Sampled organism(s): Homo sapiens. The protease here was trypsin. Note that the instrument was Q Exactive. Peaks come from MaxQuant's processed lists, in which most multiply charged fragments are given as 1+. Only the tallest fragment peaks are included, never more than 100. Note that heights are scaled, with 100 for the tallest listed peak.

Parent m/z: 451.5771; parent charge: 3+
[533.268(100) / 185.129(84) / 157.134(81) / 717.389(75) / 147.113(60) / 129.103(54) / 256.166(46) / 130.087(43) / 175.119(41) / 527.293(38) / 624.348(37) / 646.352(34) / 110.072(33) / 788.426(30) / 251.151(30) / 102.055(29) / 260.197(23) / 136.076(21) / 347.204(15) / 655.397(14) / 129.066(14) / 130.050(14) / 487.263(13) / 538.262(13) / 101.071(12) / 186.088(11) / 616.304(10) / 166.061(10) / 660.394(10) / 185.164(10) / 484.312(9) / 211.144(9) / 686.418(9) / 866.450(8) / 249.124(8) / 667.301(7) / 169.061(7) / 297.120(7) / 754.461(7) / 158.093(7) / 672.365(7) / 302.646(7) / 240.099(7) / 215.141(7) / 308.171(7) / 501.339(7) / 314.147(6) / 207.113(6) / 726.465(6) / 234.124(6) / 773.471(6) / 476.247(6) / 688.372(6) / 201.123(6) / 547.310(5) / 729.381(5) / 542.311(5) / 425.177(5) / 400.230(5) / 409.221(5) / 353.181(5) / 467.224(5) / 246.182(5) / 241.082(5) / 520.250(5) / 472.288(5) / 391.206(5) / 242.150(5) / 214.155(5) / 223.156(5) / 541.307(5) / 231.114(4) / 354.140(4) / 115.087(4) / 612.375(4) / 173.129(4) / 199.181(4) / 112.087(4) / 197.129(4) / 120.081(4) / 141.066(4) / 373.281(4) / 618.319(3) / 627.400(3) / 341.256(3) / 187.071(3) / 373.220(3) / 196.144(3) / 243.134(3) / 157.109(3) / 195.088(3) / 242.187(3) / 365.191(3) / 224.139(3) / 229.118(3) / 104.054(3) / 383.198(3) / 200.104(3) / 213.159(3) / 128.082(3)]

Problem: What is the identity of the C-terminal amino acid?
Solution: Lysine (K).

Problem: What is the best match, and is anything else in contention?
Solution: IHGTEEGQQILK
Posterior probability: 0.99

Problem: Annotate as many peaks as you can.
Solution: imm. Q (101.071), imm. E (102.055), imm. H (110.072), y1-18 (129.103), y1-17 (130.087), y1 (147.113), a2 (223.156), y2-18 (242.187), b2 (251.151), y2 (260.197), b3 (308.171), y3 (373.281), b4-18 (391.206), b4 (409.221), y4-17 (484.312), y4 (501.339), b5-18 (520.250), b5 (538.262), y5-17 (612.375), b6 (667.301), y6 (686.418)

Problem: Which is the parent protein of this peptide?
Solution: Nuclear mitotic apparatus protein 1 (NUMA1, Q14980), residues 43 to 54.

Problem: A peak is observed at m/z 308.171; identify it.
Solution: Peak at m/z 308.171, assigned b3: the first 3 residues (IHG), charge 1+.

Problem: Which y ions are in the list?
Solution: y1, y2, y3, y4 and y6.

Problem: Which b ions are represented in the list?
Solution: b2, b3, b4, b5 and b6.